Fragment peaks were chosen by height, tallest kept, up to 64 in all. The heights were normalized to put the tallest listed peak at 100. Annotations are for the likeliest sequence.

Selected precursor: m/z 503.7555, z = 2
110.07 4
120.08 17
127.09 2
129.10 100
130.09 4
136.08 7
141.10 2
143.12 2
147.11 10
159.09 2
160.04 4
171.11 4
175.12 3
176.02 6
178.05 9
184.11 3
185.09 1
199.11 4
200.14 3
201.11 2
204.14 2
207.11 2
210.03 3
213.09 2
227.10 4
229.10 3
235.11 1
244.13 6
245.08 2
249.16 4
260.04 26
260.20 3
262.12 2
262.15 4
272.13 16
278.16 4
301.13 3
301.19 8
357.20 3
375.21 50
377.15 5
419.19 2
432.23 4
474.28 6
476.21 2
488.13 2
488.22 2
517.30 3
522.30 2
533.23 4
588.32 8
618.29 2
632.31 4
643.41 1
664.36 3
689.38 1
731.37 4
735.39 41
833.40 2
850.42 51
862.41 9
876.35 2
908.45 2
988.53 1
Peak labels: a1 = 129.10, y7 = 850.42, y3 = 375.21, y6 = 735.39, imm. F = 120.08, b2 = 272.13, y1 = 147.11, y5 = 588.32, a2 = 244.13, y4 = 474.28, DFN internal = 377.15, b5 = 632.31, b4 = 533.23, y1-NH3 = 130.09, y2 = 278.16, PM internal = 229.10, y3-H2O = 357.20, FN internal = 262.12, b3 = 419.19, DFNV internal = 476.21, PM-CO internal = 201.11, y7-NH3 = 833.40
Possible peptides:
1. (cam)-VDFNVPMK, probability 85%
2. something else, probability 15%
Elemental formula: C45H71N11O13S
Explained intensity: 68%
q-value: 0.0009
Order not fixed by the main ion series: none

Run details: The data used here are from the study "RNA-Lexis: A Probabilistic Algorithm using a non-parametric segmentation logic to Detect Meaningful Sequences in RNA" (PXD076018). The biological material was derived from Homo sapiens. The protein sample was treated with trypsin for digestion. The spectra were recorded on Orbitrap Exploris 480. Multiply charged fragments may be listed at their singly charged m/z, since the data were charge-deconvoluted.